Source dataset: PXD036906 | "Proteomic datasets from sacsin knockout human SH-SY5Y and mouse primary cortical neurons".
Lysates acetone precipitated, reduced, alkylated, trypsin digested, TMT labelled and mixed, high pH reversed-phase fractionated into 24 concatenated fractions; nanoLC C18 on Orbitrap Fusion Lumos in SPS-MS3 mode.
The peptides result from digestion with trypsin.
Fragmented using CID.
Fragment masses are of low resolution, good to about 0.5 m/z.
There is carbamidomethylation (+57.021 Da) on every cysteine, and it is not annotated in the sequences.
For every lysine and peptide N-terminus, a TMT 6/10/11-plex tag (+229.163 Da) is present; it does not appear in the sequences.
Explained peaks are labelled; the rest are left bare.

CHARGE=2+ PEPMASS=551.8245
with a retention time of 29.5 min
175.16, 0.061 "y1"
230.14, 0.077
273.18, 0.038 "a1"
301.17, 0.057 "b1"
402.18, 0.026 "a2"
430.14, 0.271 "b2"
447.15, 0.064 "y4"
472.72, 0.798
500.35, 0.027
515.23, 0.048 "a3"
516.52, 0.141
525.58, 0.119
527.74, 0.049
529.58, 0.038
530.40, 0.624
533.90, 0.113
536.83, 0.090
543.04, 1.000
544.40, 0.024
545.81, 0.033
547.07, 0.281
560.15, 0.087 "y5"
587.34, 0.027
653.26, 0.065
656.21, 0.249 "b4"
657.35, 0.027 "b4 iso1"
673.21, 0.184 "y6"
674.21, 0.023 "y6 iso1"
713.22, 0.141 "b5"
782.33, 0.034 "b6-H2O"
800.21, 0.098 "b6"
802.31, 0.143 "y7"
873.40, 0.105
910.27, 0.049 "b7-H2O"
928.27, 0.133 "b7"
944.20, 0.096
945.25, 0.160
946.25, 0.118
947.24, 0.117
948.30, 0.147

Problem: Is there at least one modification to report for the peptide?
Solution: No, there is none to report.

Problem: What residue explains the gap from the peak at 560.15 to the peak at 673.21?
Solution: Difference 113.06, in line with leucine or isoleucine (L/I) (residue mass 113.08).

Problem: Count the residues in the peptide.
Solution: 8 residues.

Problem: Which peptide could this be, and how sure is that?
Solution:
  AEIIGSQR (0.99)